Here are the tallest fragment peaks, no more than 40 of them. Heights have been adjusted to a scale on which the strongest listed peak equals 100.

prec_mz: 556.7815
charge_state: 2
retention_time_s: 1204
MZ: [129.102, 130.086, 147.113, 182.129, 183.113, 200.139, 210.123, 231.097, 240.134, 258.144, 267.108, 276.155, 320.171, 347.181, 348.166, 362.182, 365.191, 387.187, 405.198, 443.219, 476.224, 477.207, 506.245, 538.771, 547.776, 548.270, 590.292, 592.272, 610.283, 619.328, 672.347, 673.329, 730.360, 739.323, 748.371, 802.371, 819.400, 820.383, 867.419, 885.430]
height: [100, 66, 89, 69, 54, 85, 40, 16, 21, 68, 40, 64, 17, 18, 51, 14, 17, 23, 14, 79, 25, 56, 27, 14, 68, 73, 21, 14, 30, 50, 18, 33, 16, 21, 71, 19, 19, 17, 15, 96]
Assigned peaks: 147.11 is y1 +K, 276.16 is y2 +E, 405.20 is y3 +E, 506.25 is y4 +T, 619.33 is y5 +L, 748.37 is y6 +E, 885.43 is y7 +H, 443.22 is y7++, 365.19 is b3 +QVH, 129.10 is y1-H2O, 130.09 is y1-NH3, 258.14 is y2-H2O, 387.19 is y3-H2O, 730.36 is y6-H2O, 867.42 is y7-H2O, 210.12 is b2-H2O, 347.18 is b3-H2O, 348.17 is b3-NH3, 476.22 is b4-H2O, 477.21 is b4-NH3, 590.29 is b5-NH3, 819.40 is b7-H2O, 820.38 is b7-NH3, 200.14 is a2, 547.78 is parent-H2O++, 548.27 is parent-NH3++, 231.10 is TE internal, 267.11 is HE internal
Peptide call: QVHELTEEK
Assignment confidence: firm
Formula: C47H77N13O18; Cleavages seen: 7 of 8; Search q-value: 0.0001

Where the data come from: Species sampled: Marchantia polymorpha. Proteins were proteolysed with trypsin. Precursors were fragmented using HCD; instrument: Orbitrap Exploris 480.